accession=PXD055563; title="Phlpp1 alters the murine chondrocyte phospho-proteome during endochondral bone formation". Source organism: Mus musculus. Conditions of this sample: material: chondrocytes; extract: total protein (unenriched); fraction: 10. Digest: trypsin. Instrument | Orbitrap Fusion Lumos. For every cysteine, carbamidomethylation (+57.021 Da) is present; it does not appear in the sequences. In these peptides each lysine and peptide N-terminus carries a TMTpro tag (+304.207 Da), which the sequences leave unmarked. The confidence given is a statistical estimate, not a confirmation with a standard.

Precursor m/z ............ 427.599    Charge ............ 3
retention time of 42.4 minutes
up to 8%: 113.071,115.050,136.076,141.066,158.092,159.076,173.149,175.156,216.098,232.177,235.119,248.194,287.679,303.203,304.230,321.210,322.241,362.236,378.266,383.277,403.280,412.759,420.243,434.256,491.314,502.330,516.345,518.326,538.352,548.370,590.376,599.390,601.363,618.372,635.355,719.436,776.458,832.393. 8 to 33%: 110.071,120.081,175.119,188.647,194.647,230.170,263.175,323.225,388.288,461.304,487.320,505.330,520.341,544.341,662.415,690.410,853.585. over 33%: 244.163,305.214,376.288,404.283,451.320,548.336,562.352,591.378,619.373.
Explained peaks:
y1 451.32
y2 520.34
y3 591.38
y4 662.42
y5 719.44
y6 776.46
b1 404.28
b2 505.33
b3 562.35
b4 619.37
b5 690.41
y2-H2O 502.33
y3-NH3²⁺ 287.68
b2-H2O 487.32
b3-H2O 544.34
b4-H2O 601.36
a1 376.29
AS[Dehydrated]-CO internal 113.07
GG internal 115.05
AS[Dehydrated] internal 141.07
TG internal 159.08
TGG internal 216.10
whole tag 305.21
Sequences that fit:
* VTGGAAS[Dehydrated]K (90%)
PTMs: dehydration on S7
Chemical formula: C44[13C]14H99N11[15N]4O16
Calculated monoisotopic mass: 1279.7745 Da
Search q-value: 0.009
Taxon: Mus musculus
Observed mass: 1279.775 Da